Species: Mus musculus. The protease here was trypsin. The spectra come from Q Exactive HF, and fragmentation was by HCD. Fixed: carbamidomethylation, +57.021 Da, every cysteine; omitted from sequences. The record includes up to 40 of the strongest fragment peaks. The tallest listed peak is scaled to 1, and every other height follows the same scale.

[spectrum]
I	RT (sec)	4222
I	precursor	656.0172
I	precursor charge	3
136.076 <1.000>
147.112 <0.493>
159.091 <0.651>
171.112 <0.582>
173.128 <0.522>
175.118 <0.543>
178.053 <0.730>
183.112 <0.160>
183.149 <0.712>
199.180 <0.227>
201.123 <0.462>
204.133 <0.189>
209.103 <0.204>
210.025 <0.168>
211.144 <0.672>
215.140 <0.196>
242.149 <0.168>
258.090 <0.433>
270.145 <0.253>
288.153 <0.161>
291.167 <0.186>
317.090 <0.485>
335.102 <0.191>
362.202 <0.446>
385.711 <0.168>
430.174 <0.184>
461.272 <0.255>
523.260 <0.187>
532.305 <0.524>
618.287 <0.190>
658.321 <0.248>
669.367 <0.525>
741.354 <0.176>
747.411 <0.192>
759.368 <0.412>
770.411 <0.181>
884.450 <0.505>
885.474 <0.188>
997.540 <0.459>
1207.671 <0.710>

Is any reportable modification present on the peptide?
Modifications to report: none.

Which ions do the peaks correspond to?
* 147.112 = y1
* 204.133 = y2
* 291.167 = y3
* 362.202 = y4
* 461.272 = y5
* 532.305 = y6
* 669.367 = y7
* 770.411 = y8
* 385.711 = y8²⁺
* 884.450 = y9
* 997.540 = y10
* 1207.671 = y12
* 759.368 = b7
* 741.354 = b7-H2O
* 171.112 = a2
* 242.149 = internal AVA
* 270.145 = internal SSL-H2O
* 288.153 = internal SSL
* 317.090 = internal CSS-H2O
* 335.102 = internal CSS
* 658.321 = internal PCSSLL

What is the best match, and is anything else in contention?
1. TPCSSLLPLLNTHAVASGK [confident, 99%]

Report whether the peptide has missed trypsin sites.
None were missed.